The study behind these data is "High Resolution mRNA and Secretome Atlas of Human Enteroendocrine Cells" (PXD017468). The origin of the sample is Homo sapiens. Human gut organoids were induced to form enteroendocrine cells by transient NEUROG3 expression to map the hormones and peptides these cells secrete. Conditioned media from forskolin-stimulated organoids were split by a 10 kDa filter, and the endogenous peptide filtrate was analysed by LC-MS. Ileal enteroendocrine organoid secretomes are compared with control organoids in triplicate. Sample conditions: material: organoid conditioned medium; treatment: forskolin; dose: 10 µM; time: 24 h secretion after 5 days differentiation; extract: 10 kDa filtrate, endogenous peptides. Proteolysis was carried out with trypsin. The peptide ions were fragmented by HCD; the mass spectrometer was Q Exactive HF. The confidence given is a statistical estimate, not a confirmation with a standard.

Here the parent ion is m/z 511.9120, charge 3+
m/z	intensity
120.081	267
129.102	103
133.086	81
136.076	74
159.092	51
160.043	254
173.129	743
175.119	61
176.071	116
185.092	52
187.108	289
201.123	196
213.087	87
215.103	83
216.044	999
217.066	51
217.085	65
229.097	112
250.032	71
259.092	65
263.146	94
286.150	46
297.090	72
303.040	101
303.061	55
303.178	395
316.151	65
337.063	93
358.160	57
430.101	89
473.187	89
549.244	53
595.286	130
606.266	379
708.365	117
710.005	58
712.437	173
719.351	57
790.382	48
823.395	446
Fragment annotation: y1 at 175.119, y2 at 303.178, y4 at 549.244, y5 at 606.266, y6 at 719.351, y7 at 790.382, b2 at 215.103, b4 at 473.187, y2-NH3 at 286.150, a2 at 187.108, a3 at 316.151, internal-VEE at 358.160
Likeliest peptide: DVEEVATAIGMDQR
P(correct): 99%
Mods: none | Chemical formula: C62H104N18O25S | Explained intensity: 25% | Bond coverage: 8 of 13 | Observed mass: 1532.714 Da | Termini: one end was not made by the enzyme